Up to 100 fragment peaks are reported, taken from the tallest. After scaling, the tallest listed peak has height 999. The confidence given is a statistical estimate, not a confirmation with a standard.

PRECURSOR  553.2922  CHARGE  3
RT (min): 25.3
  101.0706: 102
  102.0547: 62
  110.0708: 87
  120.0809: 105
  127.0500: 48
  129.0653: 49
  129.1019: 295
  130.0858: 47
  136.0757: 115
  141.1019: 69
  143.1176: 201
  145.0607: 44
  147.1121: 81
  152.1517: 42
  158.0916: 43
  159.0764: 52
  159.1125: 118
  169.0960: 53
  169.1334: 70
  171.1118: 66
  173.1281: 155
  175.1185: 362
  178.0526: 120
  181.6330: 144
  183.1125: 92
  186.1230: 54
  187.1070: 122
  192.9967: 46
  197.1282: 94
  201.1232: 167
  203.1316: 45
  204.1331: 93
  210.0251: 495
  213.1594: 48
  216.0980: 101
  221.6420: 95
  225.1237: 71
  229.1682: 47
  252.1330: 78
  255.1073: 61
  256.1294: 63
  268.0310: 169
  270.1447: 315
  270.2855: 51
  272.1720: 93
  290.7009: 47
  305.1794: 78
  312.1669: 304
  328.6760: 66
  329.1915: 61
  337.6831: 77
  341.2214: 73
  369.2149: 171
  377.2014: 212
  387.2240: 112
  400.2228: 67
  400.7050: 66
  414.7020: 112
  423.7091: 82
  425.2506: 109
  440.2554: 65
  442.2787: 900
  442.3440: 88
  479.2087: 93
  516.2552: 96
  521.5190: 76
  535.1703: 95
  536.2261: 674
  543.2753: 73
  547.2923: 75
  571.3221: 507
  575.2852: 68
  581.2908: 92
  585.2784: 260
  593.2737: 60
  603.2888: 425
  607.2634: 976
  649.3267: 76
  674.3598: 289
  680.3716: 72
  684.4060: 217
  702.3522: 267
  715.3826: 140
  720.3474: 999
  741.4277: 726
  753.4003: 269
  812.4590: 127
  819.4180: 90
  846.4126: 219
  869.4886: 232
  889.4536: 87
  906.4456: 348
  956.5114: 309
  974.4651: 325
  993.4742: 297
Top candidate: SRGGTGSVSGAGLEPVAR
Conf.: firm, 99%
Modified residues: none
Calculated mass: 1656.8543 Da
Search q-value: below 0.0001
Organism: Mus musculus
Order not fixed by the main ion series: S1-G6, P15-A17
Ions assigned:
102.0547  imm(E)
158.0916  y1-NH3
175.1185  y1
216.0980  GGT internal
221.6420  y4²⁺
414.7020  b10-H2O²⁺
423.7091  b10²⁺
425.2506  y4-NH3
442.2787  y4
516.2552  b6
547.2923  precursor-H2O³⁺
571.3221  y5
585.2784  b7-H2O
603.2888  b7
674.3598  a8
684.4060  y6
702.3522  b8
741.4277  y7
812.4590  y8
846.4126  b10
869.4886  y9
956.5114  y10
974.4651  b12
Likely interfering peptide: ISSVLAGGSC[+57.0215]R, charge 2, m/z 553.78; its peaks: b2 201.1232, b4 387.2240, y5 536.2261, y6 607.2634, y7 720.3474, y8 819.4180, y9 906.4456

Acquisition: Organism(s): Mus musculus. The proteins had been digested by trypsin. These are HCD spectra acquired on Orbitrap Eclipse.